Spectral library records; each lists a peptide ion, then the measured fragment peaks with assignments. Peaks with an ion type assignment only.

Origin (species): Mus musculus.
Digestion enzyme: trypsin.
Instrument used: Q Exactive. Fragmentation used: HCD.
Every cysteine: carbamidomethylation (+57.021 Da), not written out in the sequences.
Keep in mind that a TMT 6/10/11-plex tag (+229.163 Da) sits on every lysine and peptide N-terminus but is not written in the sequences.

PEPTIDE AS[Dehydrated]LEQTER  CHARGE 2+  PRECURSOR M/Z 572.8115
101.071 29 imm(Q)
102.055 59 imm(E)
112.087 49 imm(R-NH3)
157.108 20 y1-H2O
158.092 80 y1-NH3
175.119 336 y1
230.170 999 tag ion
273.212 292 a1
287.135 24 y2-NH3
301.207 255 b1
312.155 36 internal S[Dehydrated]LE
370.228 98 b2
388.182 24 y3-NH3
455.318 24 a3
483.312 74 b3
515.256 24 y4-H2O
533.267 80 y4
584.359 23 a4
612.355 116 b4
740.413 54 b5
775.395 21 y6
844.414 229 y7
How sure: strong, 90%